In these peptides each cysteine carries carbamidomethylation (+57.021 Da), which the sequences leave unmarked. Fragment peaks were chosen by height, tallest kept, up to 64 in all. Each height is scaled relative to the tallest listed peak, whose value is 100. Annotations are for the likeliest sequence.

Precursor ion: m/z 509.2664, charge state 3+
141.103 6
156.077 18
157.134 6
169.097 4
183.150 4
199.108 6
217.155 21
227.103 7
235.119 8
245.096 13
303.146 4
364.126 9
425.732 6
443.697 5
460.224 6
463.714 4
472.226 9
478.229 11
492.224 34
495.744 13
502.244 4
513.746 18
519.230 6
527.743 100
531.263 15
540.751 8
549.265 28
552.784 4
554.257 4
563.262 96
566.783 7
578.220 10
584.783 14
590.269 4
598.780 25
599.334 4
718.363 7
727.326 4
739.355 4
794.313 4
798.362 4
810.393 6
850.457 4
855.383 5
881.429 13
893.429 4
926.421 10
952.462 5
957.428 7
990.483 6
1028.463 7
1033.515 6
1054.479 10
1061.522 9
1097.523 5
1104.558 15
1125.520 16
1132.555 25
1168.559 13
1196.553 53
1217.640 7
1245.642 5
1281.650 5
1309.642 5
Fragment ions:
a2: 141.103
b2: 169.097
y2: 217.155
internal PM(ox): 245.096
b8++: 463.714
b9-NH3++: 519.230
b9++: 527.743
b10-H2O++: 554.257
b10++: 563.262
b11-NH3++: 590.269
b11++: 598.780
internal PM(ox)YYR: 727.326
b6: 798.362
b7: 855.383
b8: 926.421
b9-CH4SO: 990.483
b9: 1054.479
b10-CH4SO: 1061.522
a10: 1097.523
b10: 1125.520
b11-CH4SO: 1132.555
a11: 1168.559
b11: 1196.553
b12-CH4SO: 1245.642
a12: 1281.650
b12: 1309.642
Top candidate: APM(ox)YYRGAQAAIVV
ID confidence: 0.99
Mods: oxidation on M3; Molecular formula: C69H108N18O19S; Calculated mass: 1524.7759 Da; Mass error: +1.0 ppm; Explained intensity: 57%; Order not fixed by the main ion series: A1-P2, M3-R6

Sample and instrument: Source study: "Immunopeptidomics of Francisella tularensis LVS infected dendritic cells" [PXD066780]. The experiment did not involve protease digestion of the sample. The spectra were recorded on Q Exactive.